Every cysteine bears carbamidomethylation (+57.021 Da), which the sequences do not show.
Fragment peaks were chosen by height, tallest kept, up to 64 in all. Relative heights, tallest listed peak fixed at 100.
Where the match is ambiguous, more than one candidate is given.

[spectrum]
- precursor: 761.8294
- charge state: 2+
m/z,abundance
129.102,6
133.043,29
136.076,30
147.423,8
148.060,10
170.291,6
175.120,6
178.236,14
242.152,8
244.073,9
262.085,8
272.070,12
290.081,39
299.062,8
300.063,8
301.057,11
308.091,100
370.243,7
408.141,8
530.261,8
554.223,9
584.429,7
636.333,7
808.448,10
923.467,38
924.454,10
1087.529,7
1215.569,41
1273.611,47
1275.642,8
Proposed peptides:
1. KIQFQYDYECE (99%)
Molecular formula: C68H95N15O23S
Error: -0.2 ppm
Cleavages seen: 5 of 10
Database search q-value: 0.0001
From protein: Uncharacterized protein LOC113495271 (LOC113495271, A0A7E5VN28)
Measured neutral mass: 1521.644 Da
Assignments:
148.060 → y1 +E
308.091 → y2 +C
370.243 → b3 +KIQ
808.448 → b6 +FQY
923.467 → b7 +D
1215.569 → b9 +YE
290.081 → y2-H2O
242.152 → int IQ
408.141 → int DYE
554.223 → int FQYD
133.043 → immonium C(cam)
136.076 → immonium Y

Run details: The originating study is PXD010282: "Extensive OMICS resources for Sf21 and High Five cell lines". Species listed for the study: Spodoptera frugiperda and Trichoplusia ni. Experimental condition: strain: High Five; material: cells; extract: tryptic peptides, high pH reversed-phase prefractionated; method: MaxQuant Andromeda peak list, HCD FTMS. Digestion of the proteins employed trypsin. The peak lists were processed by MaxQuant, which moves fragments of known charge to their 1+ m/z.